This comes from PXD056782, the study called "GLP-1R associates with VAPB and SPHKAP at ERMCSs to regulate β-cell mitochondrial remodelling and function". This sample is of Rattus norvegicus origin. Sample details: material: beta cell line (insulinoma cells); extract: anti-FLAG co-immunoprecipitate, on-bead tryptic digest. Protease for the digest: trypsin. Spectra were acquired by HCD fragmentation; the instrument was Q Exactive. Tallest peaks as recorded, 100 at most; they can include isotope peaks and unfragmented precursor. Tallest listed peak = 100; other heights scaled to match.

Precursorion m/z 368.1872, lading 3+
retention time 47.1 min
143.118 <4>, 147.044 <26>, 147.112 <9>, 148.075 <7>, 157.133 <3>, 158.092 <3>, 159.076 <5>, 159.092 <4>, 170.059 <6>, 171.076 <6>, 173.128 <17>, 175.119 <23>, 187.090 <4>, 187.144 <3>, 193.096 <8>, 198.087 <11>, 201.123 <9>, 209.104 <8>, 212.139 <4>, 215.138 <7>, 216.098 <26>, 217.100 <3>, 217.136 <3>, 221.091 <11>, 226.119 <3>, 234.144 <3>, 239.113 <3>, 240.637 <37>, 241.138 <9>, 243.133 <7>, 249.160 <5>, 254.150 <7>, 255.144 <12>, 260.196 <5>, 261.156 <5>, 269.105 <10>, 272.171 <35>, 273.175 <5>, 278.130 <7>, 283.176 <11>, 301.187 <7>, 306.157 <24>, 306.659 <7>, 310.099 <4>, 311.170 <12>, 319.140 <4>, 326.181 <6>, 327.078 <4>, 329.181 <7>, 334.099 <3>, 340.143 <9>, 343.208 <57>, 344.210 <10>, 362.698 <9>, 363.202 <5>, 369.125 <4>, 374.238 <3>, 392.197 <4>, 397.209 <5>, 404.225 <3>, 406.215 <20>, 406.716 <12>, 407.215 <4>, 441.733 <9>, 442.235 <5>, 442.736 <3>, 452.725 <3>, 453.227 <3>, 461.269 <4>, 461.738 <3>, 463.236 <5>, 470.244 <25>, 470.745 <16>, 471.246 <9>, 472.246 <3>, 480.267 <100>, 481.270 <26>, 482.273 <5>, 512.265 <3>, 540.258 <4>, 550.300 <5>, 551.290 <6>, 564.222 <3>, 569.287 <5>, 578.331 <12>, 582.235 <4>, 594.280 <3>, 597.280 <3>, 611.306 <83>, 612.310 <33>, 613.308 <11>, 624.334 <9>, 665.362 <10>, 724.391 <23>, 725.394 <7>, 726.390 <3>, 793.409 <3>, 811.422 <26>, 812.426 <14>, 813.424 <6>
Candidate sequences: {"YGASLMHAPR": "99%"}
Monoisotopic mass: 1101.5389 Da
Share of listed intensity explained: 75%
Backbone bonds with an ion: 9 of 9
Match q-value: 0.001
Species: Rattus norvegicus
Observed mass: 1101.540 Da
Order taken from the database: none
What each peak is: 158.092 [y1-NH3], 159.076 [int AS], 173.128 [int SL-CO], 175.119 [y1], 193.096 [a2], 198.087 [int GAS-H2O], 201.123 [int SL], 209.104 [int HA], 216.098 [int GAS], 217.100 [int GAS isotope], 221.091 [b2], 240.637 [y4 2+], 241.138 [y4 2+ isotope], 255.144 [y2-NH3], 269.105 [int MH], 272.171 [y2], 273.175 [y2 isotope], 306.157 [y5 2+], 306.659 [y5 2+ isotope], 326.181 [y3-NH3], 329.181 [int GASL], 340.143 [int MHA], 343.208 [y3], 344.210 [y3 isotope], 362.698 [y6 2+], 363.202 [y6 2+ isotope], 397.209 [y7-H2O 2+], 406.215 [y7 2+], 406.716 [y7 2+ isotope], 407.215 [y7 2+ 2nd isotope], 441.733 [y8 2+], 442.235 [y8 2+ isotope], 442.736 [y8 2+ 2nd isotope], 453.227 [int LMHA], 463.236 [y4-NH3], 470.244 [y9 2+], 470.745 [y9 2+ isotope], 471.246 [y9 2+ 2nd isotope], 480.267 [y4], 481.270 [y4 isotope], 482.273 [y4 2nd isotope], 594.280 [y5-NH3], 611.306 [y5], 612.310 [y5 isotope], 613.308 [y5 2nd isotope], 724.391 [y6], 725.394 [y6 isotope], 793.409 [y7-H2O], 811.422 [y7], 812.426 [y7 isotope], 813.424 [y7 2nd isotope]